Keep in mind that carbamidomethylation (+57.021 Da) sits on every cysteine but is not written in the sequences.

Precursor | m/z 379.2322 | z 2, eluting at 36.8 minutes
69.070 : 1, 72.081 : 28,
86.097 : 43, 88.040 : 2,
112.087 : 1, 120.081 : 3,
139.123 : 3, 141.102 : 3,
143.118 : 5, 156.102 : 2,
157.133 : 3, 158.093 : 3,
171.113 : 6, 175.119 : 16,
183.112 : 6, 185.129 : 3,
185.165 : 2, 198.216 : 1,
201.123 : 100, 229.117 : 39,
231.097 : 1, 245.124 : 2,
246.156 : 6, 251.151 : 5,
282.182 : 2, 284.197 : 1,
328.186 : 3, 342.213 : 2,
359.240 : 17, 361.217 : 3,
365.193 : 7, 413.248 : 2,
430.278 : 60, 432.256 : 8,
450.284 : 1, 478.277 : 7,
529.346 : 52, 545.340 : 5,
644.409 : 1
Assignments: 175.119 = y1 +R | 246.156 = y2 +A | 359.240 = y3 +I | 430.278 = y4 +A | 529.346 = y5 +V | 229.117 = b2 +DL | 328.186 = b3 +V | 158.093 = y1-NH3 | 342.213 = y3-NH3 | 413.248 = y4-NH3 | 88.040 = a1 | 201.123 = a2 | 143.118 = internal VA-CO | 157.133 = internal AI-CO | 171.113 = internal VA | 185.129 = internal AI | 284.197 = internal LVA | 72.081 = imm(V) | 86.097 = imm(L/I) | 112.087 = imm(R-NH3)
Top candidate: DLVAIAR
Confidence in the match: very strong
Chemical formula: C33H60N10O10; Calculated monoisotopic mass: 756.4494 Da; Explained intensity: 86%; Bonds covered: 5 of 6; From protein: CCT-beta (SMACR_03648, A0A8S9A137); Taxon: Sordaria macrospora; Observed mass: 756.450 Da; Residues the ladder does not order: D1-L2

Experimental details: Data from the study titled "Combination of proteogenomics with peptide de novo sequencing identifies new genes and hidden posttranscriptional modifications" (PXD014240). Species of origin: Sordaria macrospora. Conditions of this sample: strain: R19027 (wild type); genotype: wild type; genome: PRJNA391581; material: mycelium; time: 7 days; medium: BMM liquid medium; method: trypsin digestion, pH 8. Digestion: trypsin.